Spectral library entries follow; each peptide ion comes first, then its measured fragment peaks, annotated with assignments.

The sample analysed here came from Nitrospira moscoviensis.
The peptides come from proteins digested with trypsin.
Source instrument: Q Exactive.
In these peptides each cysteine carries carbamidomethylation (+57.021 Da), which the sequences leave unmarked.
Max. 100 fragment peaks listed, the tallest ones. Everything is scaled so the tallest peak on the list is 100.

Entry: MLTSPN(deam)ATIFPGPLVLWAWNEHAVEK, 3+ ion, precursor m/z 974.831
203.084 [24]
211.143 [14]
212.102 [11]
213.086 [19]
215.138 [15]
217.136 [100] = a2
226.118 [9]
227.174 [40]
240.132 [10]
245.131 [69] = b2
252.134 [15] = int PGP
256.127 [10]
258.144 [16] = y2-H2O
268.164 [14] = int GPL
276.155 [9] = y2
283.139 [22]
284.122 [40] = int PN(deam)A
301.152 [12]
310.213 [13] = int PLV
328.167 [39] = b3-H2O
337.221 [39]
346.178 [25] = b3
358.161 [21]
365.218 [40] = int PGPL
367.159 [25]
375.224 [12] = y3
383.190 [9]
385.172 [13] = int PN(deam)AT
415.200 [24] = b4-H2O
436.291 [15]
446.263 [20] = y4
464.287 [36] = int PGPLV
470.263 [16]
480.245 [16]
498.254 [15] = int PN(deam)ATI
502.252 [18]
531.262 [10]
577.369 [18] = int PGPLVL
583.320 [32] = y5
599.322 [11]
608.290 [13]
613.152 [15]
617.330 [14]
627.308 [17]
635.292 [10] = y10(2+)
638.270 [11]
645.322 [36] = int PN(deam)ATIF
664.327 [16]
680.299 [9]
709.311 [15]
712.367 [18] = y6
749.371 [10]
751.377 [19]
753.377 [15]
799.390 [21]
808.372 [12]
826.401 [33] = y7
850.439 [18]
900.552 [11]
923.480 [30] = y16(2+)
955.452 [10]
965.514 [10]
994.447 [13]
997.017 [15] = y17(2+)
997.516 [22] = y17(2+) iso1
1009.531 [25]
1012.484 [44] = y8
1013.464 [24]
1059.523 [12] = b10-H2O
1077.527 [16] = b10
1083.516 [57] = y9
1104.558 [10]
1107.540 [13]
1108.565 [28]
1124.496 [10]
1199.594 [10]
1214.612 [17]
1221.655 [13]
1222.679 [11]
1231.597 [13] = b12
1245.642 [12] = y22(2+)
1246.625 [10]
1269.595 [54] = y10
1285.662 [10]
1286.660 [16]
1322.143 [16]
1323.622 [11]
1344.709 [12]
1382.680 [41] = y11
1400.701 [11]
1444.703 [15]
1445.712 [18]
1446.695 [12]
1481.743 [10] = y12
1692.858 [10]
1699.853 [9]
1748.882 [10] = y15
1845.949 [47] = y16
1993.003 [12] = y17
1993.983 [10]
ID confidence: 0.85

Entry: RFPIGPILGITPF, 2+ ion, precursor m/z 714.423
101.071 [5]
102.055 [3]
104.053 [2]
110.071 [10]
112.087 [2] = Imm-R-NH3
115.087 [2]
116.071 [2]
120.081 [14] = Imm-F
127.087 [2]
129.102 [10]
130.064 [6]
130.086 [4]
136.075 [8]
143.117 [5]
147.112 [5]
155.081 [9]
157.108 [2]
157.133 [2]
158.093 [3]
159.091 [8]
166.086 [3] = y1
169.132 [2]
170.059 [2]
171.112 [8]
173.128 [2]
175.118 [9]
181.097 [2]
183.148 [10]
185.128 [2]
185.165 [3]
186.088 [3]
187.108 [2]
187.143 [9]
197.129 [4]
199.107 [7]
199.180 [4]
200.139 [2]
201.106 [2]
201.124 [3]
211.143 [7]
212.103 [3]
215.138 [10]
217.134 [3]
226.154 [2]
227.176 [3]
228.134 [4]
242.149 [5]
254.149 [9] = int GIT-H2O
263.138 [100] = y2
268.164 [2] = int PIG
272.133 [2]
272.157 [6] = int GIT
273.119 [2]
276.180 [2] = a2
304.176 [2] = b2
325.189 [2]
325.223 [4]
328.223 [2]
333.215 [2]
334.698 [4] = b6(2+)
343.234 [3]
344.129 [2]
344.172 [3]
345.225 [2]
353.217 [4]
355.234 [3]
364.185 [12] = y3
377.243 [3]
385.241 [2] = int LGIT
396.263 [3]
397.252 [2]
421.112 [3]
447.780 [2] = b8(2+)
452.285 [2]
457.261 [3]
470.338 [2]
476.292 [4] = b9(2+)
486.317 [3] = a4
514.312 [3] = b4
571.335 [4] = b5
657.388 [5]
728.426 [4]
753.478 [7] = a7
771.475 [2]
781.467 [9] = b7
782.481 [2]
841.513 [2]
866.554 [6]
894.544 [6]
923.585 [2] = a9
951.573 [21] = b9
1022.538 [2]
1036.663 [18] = a10
1064.657 [6] = b10
1093.683 [2]
1120.674 [3]
1121.686 [14]
1137.709 [24] = a11
1147.684 [4]
1165.707 [13] = b11
ID confidence: 0.99

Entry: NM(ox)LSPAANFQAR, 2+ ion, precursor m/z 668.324
92.912 [2]
102.091 [23]
110.071 [4]
111.987 [2]
117.593 [2]
123.117 [2]
125.017 [2]
136.075 [15]
144.345 [2]
153.593 [2]
157.096 [3] = int SP-CO
167.054 [5]
169.096 [3] = int PA
169.132 [10]
170.092 [17]
175.118 [20] = y1
181.060 [49]
181.075 [3]
182.068 [13]
184.169 [8]
185.091 [6] = int SP
197.127 [10]
198.087 [11] = b2-CH4SO
201.122 [4] = int LS
202.107 [2]
225.042 [3]
235.143 [19]
239.094 [6]
245.057 [17] = b2-NH3
246.154 [5] = y2
261.125 [5] = int M(ox)L
262.084 [100] = b2
263.138 [8]
266.149 [3]
284.160 [9]
294.144 [6]
309.151 [2]
311.169 [8] = b3-CH4SO
330.147 [3]
336.156 [3]
347.172 [3] = a3
355.067 [2]
356.072 [2]
357.155 [3] = b3-H2O
358.140 [7] = b3-NH3
359.027 [18]
360.026 [14]
361.024 [5]
364.147 [3]
368.066 [2]
374.215 [3] = y3
375.167 [17] = b3
375.763 [4]
381.173 [3]
385.268 [6]
398.198 [3]
417.175 [3]
437.729 [6] = y8(2+)
444.187 [5] = b4-H2O
462.199 [5] = b4
467.345 [2]
470.354 [3]
476.313 [4]
517.355 [4]
521.279 [5] = y4
618.289 [3]
618.392 [3]
626.916 [2]
634.313 [3]
635.320 [8] = y5
691.333 [22]
706.354 [7] = y6
777.391 [5] = y7
790.399 [20]
836.177 [3]
857.415 [7] = y8-NH3
868.543 [5]
874.449 [89] = y8
889.467 [4]
961.480 [46] = y9
986.507 [9]
1073.541 [7]
1074.561 [31] = y10
1151.719 [3]
1152.706 [3]
1165.773 [2]
ID confidence: 0.99